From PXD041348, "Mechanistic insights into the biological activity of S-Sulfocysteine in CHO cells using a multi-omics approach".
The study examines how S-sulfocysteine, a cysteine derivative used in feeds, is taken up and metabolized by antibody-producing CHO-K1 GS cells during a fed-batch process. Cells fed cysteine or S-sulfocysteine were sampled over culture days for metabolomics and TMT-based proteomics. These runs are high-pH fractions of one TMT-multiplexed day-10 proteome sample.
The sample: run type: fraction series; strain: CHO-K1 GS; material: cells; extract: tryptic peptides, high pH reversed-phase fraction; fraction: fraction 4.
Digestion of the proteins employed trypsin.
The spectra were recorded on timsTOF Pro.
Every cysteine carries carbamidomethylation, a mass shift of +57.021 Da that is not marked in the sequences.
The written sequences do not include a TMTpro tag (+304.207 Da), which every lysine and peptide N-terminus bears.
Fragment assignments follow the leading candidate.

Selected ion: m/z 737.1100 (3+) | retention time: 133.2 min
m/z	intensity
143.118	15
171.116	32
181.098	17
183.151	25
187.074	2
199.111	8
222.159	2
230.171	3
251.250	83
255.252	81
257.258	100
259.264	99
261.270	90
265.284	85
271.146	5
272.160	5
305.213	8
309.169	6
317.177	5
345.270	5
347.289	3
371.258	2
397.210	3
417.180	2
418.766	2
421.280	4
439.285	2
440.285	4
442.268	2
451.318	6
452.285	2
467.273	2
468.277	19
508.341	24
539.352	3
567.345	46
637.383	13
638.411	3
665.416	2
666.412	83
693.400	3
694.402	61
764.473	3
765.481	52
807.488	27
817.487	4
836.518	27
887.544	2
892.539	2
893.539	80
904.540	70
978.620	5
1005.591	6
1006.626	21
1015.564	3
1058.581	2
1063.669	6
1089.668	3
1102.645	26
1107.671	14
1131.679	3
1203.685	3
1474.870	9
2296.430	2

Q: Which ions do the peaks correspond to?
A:
272.160: internal-GIT
305.213: cleaved tag
397.210: internal-TPTP
440.285: a1
451.318: y1
468.277: b1
508.341: y2
539.352: a2
567.345: b2
637.383: y3
666.412: b3
694.402: y4
765.481: b4
807.488: y5
836.518: b5
893.539: b6
904.540: y6
1005.591: y7
1006.626: b7
1089.668: b8-H2O
1102.645: y8
1107.671: b8
1203.685: y9

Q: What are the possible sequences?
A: YVVVAGITPTPLGEGK
Assignment confidence: very strong, 99%
Lower-ranked matches: none